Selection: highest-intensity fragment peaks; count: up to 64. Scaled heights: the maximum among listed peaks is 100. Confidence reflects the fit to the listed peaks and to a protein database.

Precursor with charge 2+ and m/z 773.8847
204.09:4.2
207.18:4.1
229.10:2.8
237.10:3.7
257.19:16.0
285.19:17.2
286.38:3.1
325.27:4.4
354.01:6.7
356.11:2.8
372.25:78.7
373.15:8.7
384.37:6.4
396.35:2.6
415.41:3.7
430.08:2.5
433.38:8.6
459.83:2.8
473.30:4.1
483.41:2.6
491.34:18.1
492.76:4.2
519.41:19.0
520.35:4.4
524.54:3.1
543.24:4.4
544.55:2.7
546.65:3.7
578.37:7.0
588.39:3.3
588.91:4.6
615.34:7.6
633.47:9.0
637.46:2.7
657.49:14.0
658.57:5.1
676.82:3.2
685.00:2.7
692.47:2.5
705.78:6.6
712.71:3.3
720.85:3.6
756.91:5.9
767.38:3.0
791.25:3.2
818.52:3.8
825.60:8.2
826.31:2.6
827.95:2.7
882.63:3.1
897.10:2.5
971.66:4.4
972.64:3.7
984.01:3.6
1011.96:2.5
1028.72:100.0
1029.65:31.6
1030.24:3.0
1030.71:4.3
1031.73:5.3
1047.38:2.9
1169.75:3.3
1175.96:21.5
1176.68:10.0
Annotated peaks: a2 207.18, b3 372.25, b3 isotope 373.15, y5-H2O 415.41, y5 433.38, a4 491.34, b4 519.41, b4 isotope 520.35, y7 633.47, y9 818.52, b7-H2O 825.60, y11 1028.72, y11 isotope 1029.65
Likeliest peptide: YAHFPINASIGGDGK
Probability correct: 99%
Precursor mass error: -1.8 ppm
Explained intensity: 54%
Bond coverage: 5 of 14
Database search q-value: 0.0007
Precursor neutral mass: 1545.755 Da
Termini: one end was not made by the enzyme

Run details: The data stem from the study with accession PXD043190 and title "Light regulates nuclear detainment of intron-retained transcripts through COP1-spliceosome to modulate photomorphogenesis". Sample organism: Arabidopsis thaliana. Recorded for this sample: genotype: DCS4 overexpression (Flag tag); treatment: immunoprecipitation bait DCS4 (Flag tag). Digested with trypsin. Mass spectrometer: Orbitrap Fusion. Fragmentation method: HCD. MS2 resolution: low (0.5 m/z tolerance).